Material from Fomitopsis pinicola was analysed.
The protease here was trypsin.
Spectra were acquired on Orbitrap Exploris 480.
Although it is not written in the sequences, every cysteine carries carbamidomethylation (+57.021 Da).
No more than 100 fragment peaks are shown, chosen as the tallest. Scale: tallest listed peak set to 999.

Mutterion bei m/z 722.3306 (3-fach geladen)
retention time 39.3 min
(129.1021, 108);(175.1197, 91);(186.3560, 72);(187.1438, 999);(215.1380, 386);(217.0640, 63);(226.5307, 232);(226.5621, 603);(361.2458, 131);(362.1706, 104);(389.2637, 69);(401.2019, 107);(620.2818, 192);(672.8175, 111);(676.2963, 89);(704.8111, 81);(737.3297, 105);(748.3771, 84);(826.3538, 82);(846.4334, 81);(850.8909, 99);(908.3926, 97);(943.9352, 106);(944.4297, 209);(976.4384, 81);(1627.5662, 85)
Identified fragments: [(175.1197, "y1 +R"), (620.2818, "y5"), (748.3771, "y6 +K"), (676.2963, "y11++"), (704.8111, "y12++ +G"), (826.3538, "y14++ +NE"), (215.1380, "b2 +TL"), (401.2019, "b4 +AD"), (944.4297, "b9-NH3"), (187.1438, "a2")]
ID: TLADINEGFGDM[Oxidation]HKGDCIR
P(correct): 0.90
Modifications: oxidation on M12; Molecular formula: C89H141N27O32S2; Precursor mass error: +1.0 ppm; Intensity explained: 52%; Cleavages seen: 8 of 18; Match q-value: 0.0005; Measured neutral mass: 2163.970 Da; Order taken from the database: T1-L2, A3-D4, N6-E7, F9-H13, G15-I18